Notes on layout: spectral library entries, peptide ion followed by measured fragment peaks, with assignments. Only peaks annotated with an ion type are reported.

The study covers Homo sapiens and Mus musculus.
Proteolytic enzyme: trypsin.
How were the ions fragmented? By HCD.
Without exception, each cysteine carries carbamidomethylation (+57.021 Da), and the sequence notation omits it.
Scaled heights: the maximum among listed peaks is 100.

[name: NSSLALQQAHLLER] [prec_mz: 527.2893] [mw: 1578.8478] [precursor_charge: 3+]
  110.0711,66 (Imm-H)
  157.1333,36 (int(LA-CO))
  173.1283,36 (int(SL-CO))
  174.0871,76 (a2+)
  175.1188,63 (y1+)
  184.0719,14 (b2-H2O+)
  185.1283,29 (int(LA))
  201.1232,37 (int(SL))
  202.0821,82 (b2+)
  214.1548,44 (int(LQ-CO))
  242.1491,33 (int(LQ))
  271.1026,34 (b3-H2O+)
  272.1603,33 (int(SLA))
  304.1623,17 (y2+)
  417.2457,28 (y3+)
  488.7686,39 (y8-H2O++)
  489.2636,66 (y8-NH3++)
  497.7741,21 (y8++)
  530.3297,36 (y4+)
  554.3218,66 (y9++)
  581.3254,15 (y10-NH3++)
  589.8361,95 (y10++)
  646.3772,38 (y11++)
  667.3912,60 (y5+)
  689.8920,26 (y12++)
  738.4246,83 (y6+)
  849.4628,15 (y7-NH3+)
  866.4851,100 (y7+)
  977.5163,23 (y8-NH3+)
  994.5410,75 (y8+)
  1107.6323,30 (y9+)
  1178.6682,20 (y10+)
Estimated probability: 99%

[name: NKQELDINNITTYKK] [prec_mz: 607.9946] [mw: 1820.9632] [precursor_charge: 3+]
  129.1019,63 (y1-H2O+)
  130.0865,7 (y1-NH3+)
  136.0755,9 (Imm-Y)
  147.1123,15 (y1+)
  200.1394,7 (int(IN-CO))
  201.1234,5 (int(LD-CO))
  225.1338,7 (b2-H2O+)
  226.1175,16 (b2-NH3+)
  228.1343,8 (int(IN))
  229.0931,10 (int(NN))
  229.1182,6 (int(LD))
  243.1447,15 (b2+)
  258.1080,8 (int(QE))
  275.2067,15 (y2+)
  292.1646,13 (int(YK))
  364.6803,13 (b6++)
  371.1998,13 (b3+)
  438.2713,13 (y3+)
  482.7612,7 (y8-NH3++)
  486.2198,6 (int(QELD))
  491.2701,9 (y8++)
  500.2440,15 (b4+)
  526.7543,7 (b9-NH3++)
  535.2689,15 (b9++)
  539.3172,19 (y4+)
  547.8116,11 (y9++)
  602.3099,8 (prec-NH3+++)
  605.3270,6 (y10++)
  613.3297,11 (b5+)
  622.3534,5 (y5-H2O+)
  640.3653,100 (y5+)
  661.8703,7 (y11++)
  711.3333,14 (b6-NH3+)
  728.3569,65 (b6+)
  753.4497,27 (y6+)
  781.4093,8 (y13-H2O++)
  781.9080,17 (y13-NH3++)
  790.4125,8 (y13++)
  824.4170,6 (b7-NH3+)
  841.4366,24 (b7+)
  850.4721,7 (y7-NH3+)
  867.4894,29 (y7+)
  938.4609,5 (b8-NH3+)
  955.4857,12 (b8+)
  964.5083,16 (y8-NH3+)
  981.5314,31 (y8+)
  1052.4990,10 (b9-NH3+)
  1069.5277,22 (b9+)
  1094.6191,5 (y9+)
  1209.6459,7 (y10+)
Estimated probability: 99%

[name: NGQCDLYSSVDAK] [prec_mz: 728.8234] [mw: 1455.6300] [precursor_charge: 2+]
  129.1019,11 (y1-H2O+)
  130.0862,6 (y1-NH3+)
  133.0430,7 (Imm-C(cam))
  136.0754,5 (Imm-Y)
  144.0765,6 (a2+)
  147.1125,14 (y1+)
  172.0715,21 (b2+)
  186.0869,12 (int(GQ))
  200.1397,4 (y2-H2O+)
  218.1496,31 (y2+)
  276.0641,8 (int(CD))
  282.1186,6 (b3-H2O+)
  283.1036,26 (b3-NH3+)
  300.1300,37 (b3+)
  333.1764,29 (y3+)
  389.1512,10 (int(CDL))
  432.2465,9 (y4+)
  443.1344,4 (b4-NH3+)
  501.2666,24 (y5-H2O+)
  519.2773,22 (y5+)
  558.1612,6 (b5-NH3+)
  575.1823,5 (b5+)
  588.3006,4 (y6-H2O+)
  606.3085,64 (y6+)
  634.2832,17 (y11-H2O++)
  671.2397,6 (b6-NH3+)
  688.2740,4 (b6+)
  751.3582,5 (y7-H2O+)
  769.3717,86 (y7+)
  882.4553,40 (y8+)
  979.4744,3 (y9-H2O+)
  997.4817,55 (y9+)
  1139.4930,7 (y10-H2O+)
  1157.5128,100 (y10+)
  1268.5428,5 (y11-NH3+)
  1285.5680,5 (y11+)
Estimated probability: 99%

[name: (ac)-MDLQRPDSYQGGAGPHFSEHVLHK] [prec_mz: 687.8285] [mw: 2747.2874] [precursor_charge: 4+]
  110.0712,65 (Imm-H)
  120.0812,39 (Imm-F)
  129.1021,100 (y1-H2O+)
  130.0863,22 (y1-NH3+)
  136.0757,97 (Imm-Y)
  146.0632,84 (a1+)
  147.1132,48 (y1+)
  174.0581,61 (b1+)
  251.1507,33 (int(LH))
  284.1696,38 (y2+)
  289.0850,24 (b2+)
  292.1292,23 (int(YQ))
  397.2549,20 (y3+)
  615.8178,14 (y10++)
  644.3300,24 (y11++)
  708.3579,14 (y13++)
  728.3615,16 (y14-NH3++)
  736.8716,82 (y14++)
  740.3644,37 (y20+++)
  783.0552,43 (y21+++)
  792.3884,43 (y15-NH3++)
  800.9059,20 (y15++)
  820.7532,38 (y22+++)
  859.0865,100 (y23+++)
  898.4174,18 (b7+)
  967.4323,24 (b8-H2O+)
  985.4459,30 (b8+)
  996.5222,22 (y8+)
  1120.5024,18 (a9+)
  1148.5052,26 (b9+)
Estimated probability: 99%